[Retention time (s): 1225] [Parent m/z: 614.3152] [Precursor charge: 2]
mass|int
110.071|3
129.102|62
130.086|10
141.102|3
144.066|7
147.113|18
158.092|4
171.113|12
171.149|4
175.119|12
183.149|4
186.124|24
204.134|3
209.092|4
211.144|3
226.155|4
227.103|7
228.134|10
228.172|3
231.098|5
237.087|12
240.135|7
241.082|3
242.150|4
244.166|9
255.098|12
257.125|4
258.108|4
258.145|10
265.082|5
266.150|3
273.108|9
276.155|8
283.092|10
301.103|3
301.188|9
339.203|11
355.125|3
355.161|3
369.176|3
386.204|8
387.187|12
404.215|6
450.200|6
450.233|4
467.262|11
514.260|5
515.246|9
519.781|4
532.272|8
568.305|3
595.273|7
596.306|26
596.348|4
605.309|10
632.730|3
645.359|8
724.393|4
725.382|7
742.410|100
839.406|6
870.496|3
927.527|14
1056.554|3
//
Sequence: [Acetyl]-EEGKPLQQEK 99%
PTMs: acetylation on the N-terminus; Share of listed intensity explained: 70%; Backbone bonds with an ion: 7 of 9; Protein match: Neurofilament medium polypeptide (NEFM, P07197); Organism: Homo sapiens; Measured neutral mass: 1226.616 Da; Order taken from the database: E1-E2, G3-K4
Assignments: 742.41: y6, 129.10: y1-H2O, 596.31: internal PLQQE, 186.12: internal GK, 147.11: y1, 927.53: y8, 387.19: y3-NH3, 339.20: internal PLQ, 467.26: internal PLQQ, 283.09: b2-H2O, 258.15: y2-H2O, 130.09: y1-NH3, 605.31: parent-H2O++, 273.11: a2, 515.25: y4-NH3, 532.27: y4, 276.16: y2, 386.20: y3-H2O, 645.36: y5, 144.07: a1, 725.38: y6-NH3, 404.22: y3, 514.26: y4-H2O, 183.15: internal PL-CO, 257.13: internal QQ, 258.11: internal QE, 724.39: y6-H2O, 226.16: internal KP, 519.78: y9-H2O++, 242.15: internal LQ, 301.10: b2, 211.14: internal PL

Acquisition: The sample originates from Homo sapiens. Conditions of this sample: clinical group: histologically normal; time: adult; material: spinal cord; extract: SDS-PAGE gel protein fractionation; method: gel fractionation, LTQ Orbitrap Elite; fraction: 06. Protein digestion was performed with trypsin. Method used for fragmentation: HCD.